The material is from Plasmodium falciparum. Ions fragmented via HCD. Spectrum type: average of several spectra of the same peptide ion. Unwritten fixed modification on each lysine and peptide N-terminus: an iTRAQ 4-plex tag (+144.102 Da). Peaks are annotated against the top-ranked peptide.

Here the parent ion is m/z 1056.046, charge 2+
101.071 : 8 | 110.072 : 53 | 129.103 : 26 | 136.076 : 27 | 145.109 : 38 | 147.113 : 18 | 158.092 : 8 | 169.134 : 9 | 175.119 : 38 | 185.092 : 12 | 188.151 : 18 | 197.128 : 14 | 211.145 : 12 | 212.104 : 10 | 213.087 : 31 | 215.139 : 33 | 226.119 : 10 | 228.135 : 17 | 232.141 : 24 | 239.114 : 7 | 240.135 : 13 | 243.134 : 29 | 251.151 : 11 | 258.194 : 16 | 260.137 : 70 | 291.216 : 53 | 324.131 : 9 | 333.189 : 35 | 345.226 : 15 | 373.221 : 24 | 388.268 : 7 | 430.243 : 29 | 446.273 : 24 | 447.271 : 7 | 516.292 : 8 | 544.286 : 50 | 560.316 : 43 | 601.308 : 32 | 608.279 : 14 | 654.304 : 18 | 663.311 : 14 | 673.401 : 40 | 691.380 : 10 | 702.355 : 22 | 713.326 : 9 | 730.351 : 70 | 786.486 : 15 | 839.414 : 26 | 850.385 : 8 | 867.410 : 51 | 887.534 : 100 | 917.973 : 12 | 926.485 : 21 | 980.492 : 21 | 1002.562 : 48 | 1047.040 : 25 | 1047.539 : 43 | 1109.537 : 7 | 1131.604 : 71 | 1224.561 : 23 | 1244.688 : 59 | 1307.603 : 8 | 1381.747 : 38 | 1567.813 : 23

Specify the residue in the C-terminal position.
R = arginine.

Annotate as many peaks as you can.
175.12,y1
232.14,y2
333.19,y3
446.27,y4
560.32,y5
673.40,y6
786.49,y7
887.53,y8
1002.56,y9
1131.60,y10
1244.69,y11
1381.75,y12
691.38,y12²⁺
1567.81,y14
926.49,y17²⁺
260.14,b1
373.22,b2
430.24,b3
544.29,b4
601.31,b5
730.35,b6
867.41,b7
980.49,b8
1109.54,b9
1224.56,b10
663.31,b11²⁺
158.09,y1-NH3
917.97,y17-NH3²⁺
713.33,b6-NH3
850.39,b7-NH3
1307.60,b11-H2O
654.30,b11-H2O²⁺
345.23,a2
516.29,a4
702.36,a6
839.41,a7
1047.04,parent-H2O²⁺
1047.54,parent-NH3²⁺
197.13,int(TI-H2O)
215.14,int(TI)
228.14,int(LN)
243.13,int(LE)
251.15,int(HL)
324.13,int(GEH)
110.07,Imm-H
145.11,whole tag
447.27,y4 13C

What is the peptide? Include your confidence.
DLGNGEHLEDTILNITGR - 0.99

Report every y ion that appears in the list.
y1, y2, y3, y4, y5, y6, y7, y8, y9, y10, y11, y12, y14 and y17.